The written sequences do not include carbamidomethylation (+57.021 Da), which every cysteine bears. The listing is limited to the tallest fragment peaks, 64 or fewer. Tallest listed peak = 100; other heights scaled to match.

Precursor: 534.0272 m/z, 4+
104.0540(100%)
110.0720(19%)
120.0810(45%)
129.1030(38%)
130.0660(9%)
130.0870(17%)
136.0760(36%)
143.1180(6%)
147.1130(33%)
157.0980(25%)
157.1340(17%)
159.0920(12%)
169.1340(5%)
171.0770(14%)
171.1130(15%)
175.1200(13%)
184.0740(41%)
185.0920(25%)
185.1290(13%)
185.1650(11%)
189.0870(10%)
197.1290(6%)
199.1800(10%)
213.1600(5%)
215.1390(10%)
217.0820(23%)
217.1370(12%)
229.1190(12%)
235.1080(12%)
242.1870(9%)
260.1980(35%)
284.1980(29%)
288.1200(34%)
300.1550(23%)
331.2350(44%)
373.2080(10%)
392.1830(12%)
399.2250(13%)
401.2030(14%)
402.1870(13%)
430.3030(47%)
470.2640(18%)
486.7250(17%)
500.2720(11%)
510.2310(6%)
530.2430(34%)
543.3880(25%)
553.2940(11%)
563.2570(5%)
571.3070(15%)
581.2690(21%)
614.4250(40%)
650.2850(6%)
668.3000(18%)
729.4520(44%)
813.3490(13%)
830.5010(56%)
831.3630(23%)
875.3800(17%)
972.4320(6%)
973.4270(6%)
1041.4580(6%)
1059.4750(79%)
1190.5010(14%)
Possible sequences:
1. SPSTHASYLDMITDAIVALK [0.99]
PTMs: none; Matched intensity: 78%; Cleavages seen: 14 of 19; Protein: Histone H1 (hH1, Q8J0U2); Species: Neurospora crassa
Ions assigned: 104.0540 -> immonium M; 110.0720 -> immonium H; 129.1030 -> y(1)-H2O; 130.0870 -> y(1)-NH3; 136.0760 -> immonium Y; 143.1180 -> int. VA-CO; 147.1130 -> y(1); 157.0980 -> a(2); 157.1340 -> int. AI-CO; 171.0770 -> int. ST-H2O; 171.1130 -> int. VA; 185.0920 -> b(2); 185.1290 -> int. AI; 185.1650 -> int. IV-CO; 189.0870 -> int. ST; 197.1290 -> int. IT-H2O; 213.1600 -> int. IV; 215.1390 -> int. IT; 217.0820 -> int. TD; 229.1190 -> int. LD; 242.1870 -> y(2)-H2O; 260.1980 -> y(2); 284.1980 -> int. AIV; 288.1200 -> int. TDA; 300.1550 -> int. DAI; 331.2350 -> y(3); 392.1830 -> int. YLD; 399.2250 -> int. DAIV; 401.2030 -> int. ITDA; 430.3030 -> y(4); 510.2310 -> b(5); 530.2430 -> b(10)++; 543.3880 -> y(5); 563.2570 -> b(6)-H2O; 581.2690 -> b(6); 614.4250 -> y(6); 650.2850 -> b(7)-H2O; 668.3000 -> b(7); 729.4520 -> y(7); 813.3490 -> b(8)-H2O; 830.5010 -> y(8); 831.3630 -> b(8); 1041.4580 -> b(10)-H2O; 1059.4750 -> b(10)

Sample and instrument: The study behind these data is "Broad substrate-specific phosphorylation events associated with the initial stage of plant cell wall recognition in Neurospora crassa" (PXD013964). Taxon: Neurospora crassa. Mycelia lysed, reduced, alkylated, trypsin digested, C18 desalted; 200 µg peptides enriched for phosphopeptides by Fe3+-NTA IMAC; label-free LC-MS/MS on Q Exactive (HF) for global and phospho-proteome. Conditions of this sample: strain: FGSC 2489; genotype: wild type; medium: Vogel's salts, pre-grown on 2% sucrose; treatment: cellobiose; dose: 0.5%; time: 2 minute. The protein sample was treated with trypsin for digestion.